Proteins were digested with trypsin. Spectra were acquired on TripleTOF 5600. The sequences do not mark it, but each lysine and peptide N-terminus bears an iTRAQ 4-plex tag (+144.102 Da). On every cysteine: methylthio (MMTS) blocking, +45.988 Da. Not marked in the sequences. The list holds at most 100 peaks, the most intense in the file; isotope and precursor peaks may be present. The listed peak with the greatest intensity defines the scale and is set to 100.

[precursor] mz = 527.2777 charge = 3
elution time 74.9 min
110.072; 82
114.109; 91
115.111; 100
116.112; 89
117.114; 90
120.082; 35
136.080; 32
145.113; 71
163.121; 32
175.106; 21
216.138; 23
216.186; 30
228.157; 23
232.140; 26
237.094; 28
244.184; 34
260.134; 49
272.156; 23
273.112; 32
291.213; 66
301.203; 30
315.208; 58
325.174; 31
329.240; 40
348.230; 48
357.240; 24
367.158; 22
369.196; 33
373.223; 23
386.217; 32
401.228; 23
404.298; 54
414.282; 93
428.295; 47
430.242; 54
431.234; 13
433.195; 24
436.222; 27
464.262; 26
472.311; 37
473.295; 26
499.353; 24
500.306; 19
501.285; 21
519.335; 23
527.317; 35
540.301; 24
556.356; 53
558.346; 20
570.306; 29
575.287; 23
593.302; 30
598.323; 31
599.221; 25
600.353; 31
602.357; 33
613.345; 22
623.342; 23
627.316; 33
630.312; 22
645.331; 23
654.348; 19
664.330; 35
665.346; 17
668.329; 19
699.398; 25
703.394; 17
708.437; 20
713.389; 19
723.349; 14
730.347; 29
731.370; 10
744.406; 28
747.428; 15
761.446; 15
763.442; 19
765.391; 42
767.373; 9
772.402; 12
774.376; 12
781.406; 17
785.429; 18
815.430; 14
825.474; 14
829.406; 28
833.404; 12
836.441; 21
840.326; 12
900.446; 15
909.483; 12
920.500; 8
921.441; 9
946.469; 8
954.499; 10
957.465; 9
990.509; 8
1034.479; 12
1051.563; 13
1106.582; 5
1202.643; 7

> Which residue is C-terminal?
R = arginine.

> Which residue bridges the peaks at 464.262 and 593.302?
Peak-to-peak difference 129.040; matches glutamate (E), residue mass 129.043.

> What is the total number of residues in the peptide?
The peptide has 15 residues.

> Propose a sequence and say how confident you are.
SPTASGVATAEAFAR (0.99)

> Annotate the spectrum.
tag reporter at 114.109, tag reporter at 115.111, tag reporter at 116.112, tag reporter at 117.114, immonium F at 120.082, b1 at 232.140, a2 at 301.203, b3 at 430.242, y4 at 464.262, b4 at 501.285, b5-H2O at 570.306, y5-H2O at 575.287, y5 at 593.302, b6-H2O at 627.316, b6 at 645.331, y6 at 664.330, b7 at 744.406, y7 at 765.391, b8 at 815.430, y8 at 836.441

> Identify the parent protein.
DNA-protecting protein DprA (dprA, A0A2W1K165), residues 120 to 134.

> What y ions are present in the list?
y4, y5, y6, y7 and y8.

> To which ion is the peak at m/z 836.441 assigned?
At m/z 836.441: y8, corresponding to the last 8 residues (ATAEAFAR), charge 1+.